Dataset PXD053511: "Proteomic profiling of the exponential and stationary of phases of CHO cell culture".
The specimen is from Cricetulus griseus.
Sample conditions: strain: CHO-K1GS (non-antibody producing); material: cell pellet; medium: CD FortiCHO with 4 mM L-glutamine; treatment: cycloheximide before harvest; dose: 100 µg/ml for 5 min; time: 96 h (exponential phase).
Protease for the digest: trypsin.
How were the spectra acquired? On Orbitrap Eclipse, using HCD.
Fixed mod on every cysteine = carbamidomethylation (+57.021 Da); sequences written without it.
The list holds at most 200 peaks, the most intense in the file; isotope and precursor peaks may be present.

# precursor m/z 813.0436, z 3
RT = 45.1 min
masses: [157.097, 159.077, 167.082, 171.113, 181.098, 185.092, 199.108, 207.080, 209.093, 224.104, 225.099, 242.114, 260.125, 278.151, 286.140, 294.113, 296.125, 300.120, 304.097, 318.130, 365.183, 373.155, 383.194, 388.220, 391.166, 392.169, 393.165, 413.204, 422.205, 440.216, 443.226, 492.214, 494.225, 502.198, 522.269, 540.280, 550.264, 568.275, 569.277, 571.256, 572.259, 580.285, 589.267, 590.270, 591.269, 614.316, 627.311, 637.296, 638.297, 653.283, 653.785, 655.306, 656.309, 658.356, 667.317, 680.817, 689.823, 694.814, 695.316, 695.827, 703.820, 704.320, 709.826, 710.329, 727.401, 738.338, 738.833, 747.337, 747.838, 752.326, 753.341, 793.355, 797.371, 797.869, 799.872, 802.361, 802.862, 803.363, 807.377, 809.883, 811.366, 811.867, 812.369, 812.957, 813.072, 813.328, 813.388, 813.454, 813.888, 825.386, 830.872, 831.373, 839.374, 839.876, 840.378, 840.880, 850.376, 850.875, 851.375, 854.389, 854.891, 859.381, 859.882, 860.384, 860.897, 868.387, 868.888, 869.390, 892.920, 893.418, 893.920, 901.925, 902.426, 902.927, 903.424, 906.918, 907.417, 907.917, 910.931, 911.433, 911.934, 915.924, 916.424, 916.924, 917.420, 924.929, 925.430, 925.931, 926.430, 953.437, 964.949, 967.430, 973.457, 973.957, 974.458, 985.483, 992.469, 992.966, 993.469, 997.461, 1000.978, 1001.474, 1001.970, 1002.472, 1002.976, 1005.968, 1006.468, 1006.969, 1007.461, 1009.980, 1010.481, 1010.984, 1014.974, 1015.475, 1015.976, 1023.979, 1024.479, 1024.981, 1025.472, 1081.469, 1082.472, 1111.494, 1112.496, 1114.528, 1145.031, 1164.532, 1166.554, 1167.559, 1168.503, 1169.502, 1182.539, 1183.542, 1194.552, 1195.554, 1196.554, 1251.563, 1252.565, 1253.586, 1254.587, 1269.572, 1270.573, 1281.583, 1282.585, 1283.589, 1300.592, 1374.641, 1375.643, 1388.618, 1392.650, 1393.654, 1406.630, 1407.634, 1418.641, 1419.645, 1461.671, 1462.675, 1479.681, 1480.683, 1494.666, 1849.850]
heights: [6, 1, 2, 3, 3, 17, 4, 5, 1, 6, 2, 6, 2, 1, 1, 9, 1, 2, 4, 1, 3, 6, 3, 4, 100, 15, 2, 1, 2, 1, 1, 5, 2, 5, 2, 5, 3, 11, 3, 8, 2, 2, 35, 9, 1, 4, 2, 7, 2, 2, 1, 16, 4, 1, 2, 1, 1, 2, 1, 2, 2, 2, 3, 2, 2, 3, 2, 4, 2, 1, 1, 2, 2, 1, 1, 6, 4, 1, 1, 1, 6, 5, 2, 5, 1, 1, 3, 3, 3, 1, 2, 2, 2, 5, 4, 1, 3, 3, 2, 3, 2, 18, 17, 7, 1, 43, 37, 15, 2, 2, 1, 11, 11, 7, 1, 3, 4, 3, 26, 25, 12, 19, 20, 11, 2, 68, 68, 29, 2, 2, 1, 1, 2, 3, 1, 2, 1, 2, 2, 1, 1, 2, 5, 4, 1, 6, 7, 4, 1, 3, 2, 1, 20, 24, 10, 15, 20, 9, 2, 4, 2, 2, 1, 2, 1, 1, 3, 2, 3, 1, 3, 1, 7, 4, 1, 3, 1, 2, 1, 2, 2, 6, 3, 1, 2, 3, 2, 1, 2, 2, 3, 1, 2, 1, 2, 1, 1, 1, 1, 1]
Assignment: ETSLHSPSNASASHSQGGIPTPSGM [confident]
Modifications: none
Elemental formula: C99H157N31O39S
Calculated mass: 2436.0976 Da
Matched intensity: 72%
Backbone bonds with an ion: 18 of 24
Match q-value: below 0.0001
Neutral mass: 2436.109 Da
Annotation:
m/z 157.10: SP-CO internal
m/z 159.08: AS internal
m/z 167.08: SP-H2O internal
m/z 171.11: GI internal
m/z 181.10: PT-H2O internal
m/z 185.09: SP internal
m/z 199.11: PT internal
m/z 207.08: y2
m/z 224.10: PSG-H2O internal
m/z 225.10: HS internal
m/z 242.11: PSG internal
m/z 286.14: TPS internal
m/z 294.11: y3
m/z 300.12: b3-H2O
m/z 318.13: b3
m/z 373.16: y4-H2O
m/z 383.19: PTPS internal
m/z 391.17: y4
m/z 392.17: y4 isotope
m/z 413.20: b4-H2O
m/z 440.22: PTPSG internal
m/z 492.21: y5
m/z 540.28: a5
m/z 550.26: b5-H2O
m/z 568.28: b5
m/z 569.28: b5 isotope
m/z 571.26: y6-H2O
m/z 572.26: y6-H2O isotope
m/z 589.27: y6
m/z 590.27: y6 isotope
m/z 591.27: y6 2nd isotope
m/z 627.31: a6
m/z 637.30: b6-H2O
m/z 638.30: b6-H2O isotope
m/z 655.31: b6
m/z 656.31: b6 isotope
m/z 694.81: b14-H2O++
m/z 695.32: b14-H2O++ isotope
m/z 703.82: b14++
m/z 704.32: b14++ isotope
m/z 738.34: b15-H2O++
m/z 747.34: b15++
m/z 747.84: b15++ isotope
m/z 799.87: y17++
m/z 802.36: b16-H2O++
m/z 802.86: b16-H2O++ isotope
m/z 803.36: b16-H2O++ 2nd isotope
m/z 811.37: b16++
m/z 811.87: b16++ isotope
m/z 812.37: b16++ 2nd isotope
m/z 830.87: b17-H2O++
m/z 831.37: b17-H2O++ isotope
m/z 839.88: b17++
m/z 840.38: b17++ isotope
m/z 840.88: b17++ 2nd isotope
m/z 859.38: b18-H2O++
m/z 859.88: b18-H2O++ isotope
m/z 860.38: b18-H2O++ 2nd isotope
m/z 868.39: b18++
m/z 868.89: b18++ isotope
m/z 869.39: b18++ 2nd isotope
m/z 915.92: b19-H2O++
m/z 916.42: b19-H2O++ isotope
m/z 916.92: b19-H2O++ 2nd isotope
m/z 917.42: b19-H2O++ 3rd isotope
m/z 924.93: b19++
m/z 925.43: b19++ isotope
m/z 925.93: b19++ 2nd isotope
m/z 926.43: b19++ 3rd isotope
m/z 953.44: b9
m/z 964.95: b20-NH3++
m/z 973.46: b20++
m/z 973.96: b20++ isotope
m/z 974.46: b20++ 2nd isotope
m/z 1014.97: b21-H2O++
m/z 1015.48: b21-H2O++ isotope
m/z 1015.98: b21-H2O++ 2nd isotope
m/z 1023.98: b21++
m/z 1024.48: b21++ isotope
m/z 1024.98: b21++ 2nd isotope
m/z 1111.49: b11
m/z 1112.50: b11 isotope
m/z 1164.53: b12-H2O
m/z 1182.54: b12
m/z 1183.54: b12 isotope
m/z 1251.56: b13-H2O
m/z 1252.57: b13-H2O isotope
m/z 1269.57: b13
m/z 1270.57: b13 isotope
m/z 1388.62: b14-H2O
m/z 1406.63: b14
m/z 1407.63: b14 isotope